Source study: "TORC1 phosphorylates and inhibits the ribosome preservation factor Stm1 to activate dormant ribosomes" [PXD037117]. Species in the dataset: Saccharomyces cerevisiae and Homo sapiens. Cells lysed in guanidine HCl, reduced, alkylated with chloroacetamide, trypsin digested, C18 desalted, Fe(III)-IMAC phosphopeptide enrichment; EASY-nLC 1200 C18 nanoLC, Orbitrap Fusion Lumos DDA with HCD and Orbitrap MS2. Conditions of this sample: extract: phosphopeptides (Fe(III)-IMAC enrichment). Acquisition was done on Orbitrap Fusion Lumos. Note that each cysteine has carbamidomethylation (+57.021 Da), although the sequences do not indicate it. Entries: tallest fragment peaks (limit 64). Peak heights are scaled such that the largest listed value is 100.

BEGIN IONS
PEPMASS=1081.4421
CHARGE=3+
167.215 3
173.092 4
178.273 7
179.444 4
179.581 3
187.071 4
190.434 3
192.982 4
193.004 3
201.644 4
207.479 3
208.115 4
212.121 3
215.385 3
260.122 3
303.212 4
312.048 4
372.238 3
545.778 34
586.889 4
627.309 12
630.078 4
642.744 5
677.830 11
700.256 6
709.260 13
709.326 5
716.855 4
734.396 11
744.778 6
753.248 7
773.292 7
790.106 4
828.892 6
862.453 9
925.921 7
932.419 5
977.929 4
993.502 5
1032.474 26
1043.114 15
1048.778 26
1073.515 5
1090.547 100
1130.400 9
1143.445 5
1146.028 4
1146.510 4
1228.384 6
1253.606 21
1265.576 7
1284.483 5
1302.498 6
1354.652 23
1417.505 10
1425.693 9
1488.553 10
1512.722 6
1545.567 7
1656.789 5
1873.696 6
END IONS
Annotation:
303.212 → y2
734.396 → y6
862.453 → y7
993.502 → y8
1090.547 → y9
545.778 → y9++
1253.606 → y10
627.309 → y10++
1354.652 → y11
677.830 → y11++
1425.693 → y12
1512.722 → y13
1656.789 → y15
828.892 → y15++
1146.028 → y21++
1228.384 → b9
1073.515 → y9-NH3
753.248 → b6-H3PO4
1130.400 → b9-H3PO4
1302.498 → b11-H3PO4
1417.505 → b12-H3PO4
709.260 → b12-H3PO4++
1488.553 → b13-H3PO4
744.778 → b13-H3PO4++
1545.567 → b14-H3PO4
773.292 → b14-H3PO4++
1048.778 → prec-H3PO4+++
173.092 → int. TA
187.071 → int. AD
260.122 → int. SAT
Possible identities:
1. (+42.01)-MS(+79.97)DEEHTFETADAGSSATYPMQCSALRK (confidence 80%)
2. (+42.01)-MSDEEHT(+79.97)FETADAGSSATYPMQCSALRK (confidence 20%)
Localization is not certain.
Observed mass: 3241.304 Da